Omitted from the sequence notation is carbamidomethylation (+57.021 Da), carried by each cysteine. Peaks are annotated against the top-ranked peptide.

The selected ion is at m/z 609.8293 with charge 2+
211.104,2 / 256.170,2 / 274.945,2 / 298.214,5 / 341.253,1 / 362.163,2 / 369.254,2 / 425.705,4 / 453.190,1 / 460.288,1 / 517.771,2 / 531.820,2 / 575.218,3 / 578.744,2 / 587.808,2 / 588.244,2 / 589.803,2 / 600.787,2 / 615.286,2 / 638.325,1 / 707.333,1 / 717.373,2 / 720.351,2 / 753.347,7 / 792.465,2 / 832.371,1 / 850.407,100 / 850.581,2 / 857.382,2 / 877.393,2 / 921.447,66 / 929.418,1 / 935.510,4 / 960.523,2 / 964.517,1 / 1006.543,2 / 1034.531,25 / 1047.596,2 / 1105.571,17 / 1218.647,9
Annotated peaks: 638.325 is y5 | 753.347 is y6 +D | 850.407 is y7 +P | 425.705 is y7++ | 921.447 is y8 +A | 1034.531 is y9 +I | 517.771 is y9++ | 1105.571 is y10 +A | 298.214 is b3 +IAI | 369.254 is b4 +A | 1218.647 is precursor
Shortlist:
  IAIAPDNTFTR (confident, 99%)
Elemental formula: C54H87N15O17; Explained intensity: 82%; Bond coverage: 6 of 10; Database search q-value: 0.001; Precursor neutral mass: 1217.644 Da; Order not fixed by the main ion series: N7-R11

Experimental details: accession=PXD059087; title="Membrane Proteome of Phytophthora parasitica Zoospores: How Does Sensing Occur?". Species of origin: Phytophthora nicotianae. Recorded for this sample: material: zoospore cell body membrane fraction; time: zoospore stage; medium: V8 liquid medium, then 2% water agar for 7 days, zoospores released in water; extract: membrane-enriched (Mem-PER), SDS-PAGE gel band in-gel tryptic digest. Digestion of the proteins employed trypsin. The spectra were recorded on timsTOF Pro.